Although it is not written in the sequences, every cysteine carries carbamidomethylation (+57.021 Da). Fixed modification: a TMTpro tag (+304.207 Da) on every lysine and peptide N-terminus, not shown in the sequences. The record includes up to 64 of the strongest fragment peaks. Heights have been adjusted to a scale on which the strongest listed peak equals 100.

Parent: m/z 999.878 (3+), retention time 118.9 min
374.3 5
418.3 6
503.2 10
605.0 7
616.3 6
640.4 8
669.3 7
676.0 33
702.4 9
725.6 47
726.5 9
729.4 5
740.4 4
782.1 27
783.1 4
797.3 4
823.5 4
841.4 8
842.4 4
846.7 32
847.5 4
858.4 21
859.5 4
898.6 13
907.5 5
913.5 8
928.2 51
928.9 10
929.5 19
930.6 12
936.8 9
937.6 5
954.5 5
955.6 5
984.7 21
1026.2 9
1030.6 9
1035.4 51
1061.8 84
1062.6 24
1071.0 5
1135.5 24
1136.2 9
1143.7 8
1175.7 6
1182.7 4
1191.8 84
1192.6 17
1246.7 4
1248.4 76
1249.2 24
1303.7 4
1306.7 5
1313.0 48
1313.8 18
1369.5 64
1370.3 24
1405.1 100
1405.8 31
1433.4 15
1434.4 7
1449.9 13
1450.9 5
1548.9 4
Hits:
#1 IGVGAPVYM[+15.9949]AAVLEYLTAEILELAGN (highly likely, 90%)
Calculated monoisotopic mass: 2996.6105 Da | Cleavages seen: 18 of 25 | Protein: Core histone macro-H2A.1 (MACROH2A1, O75367) | Protein's organism: Homo sapiens | Observed mass: 2996.612 Da | Stretches of unproven order: G2-A5, P6-V7, Y8-A11
Ions assigned:
374.3 y4
418.3 b1
503.2 y5
616.3 y6
676.0 b11²⁺
702.4 b5
725.6 b12²⁺
729.4 y7
782.1 b13²⁺
841.4 y8-NH3
842.4 y8-NH3 13C
846.7 b14²⁺
858.4 y8
859.5 y8 13C
898.6 b7
928.2 b15²⁺
929.5 y9
930.6 y9 13C
984.7 b16²⁺
1026.2 b17-H2O²⁺
1030.6 y10
1035.4 b17²⁺
1061.8 b18-H2O²⁺ or b8
1135.5 b19²⁺
1143.7 y11
1182.7 b20-H2O²⁺
1191.8 b20²⁺
1248.4 b21²⁺
1303.7 b22-H2O²⁺
1306.7 y12
1313.0 b22²⁺
1369.5 b23²⁺
1405.1 b24²⁺
1433.4 b25²⁺
1449.9 b12
1450.9 b12 13C
1548.9 y14

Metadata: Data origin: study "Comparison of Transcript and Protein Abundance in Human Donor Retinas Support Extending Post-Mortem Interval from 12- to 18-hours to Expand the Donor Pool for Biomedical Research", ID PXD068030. Sample: Homo sapiens. Experimental condition: material: retina (macular punch inferior to fovea); mixed in multiplex: post-mortem interval 12 h and 18 h, 7 donors; fraction: high pH fraction 33% acetonitrile. Proteolysis was carried out with trypsin. Acquisition: CID on Orbitrap Eclipse. MS2 resolution: low (0.5 m/z tolerance).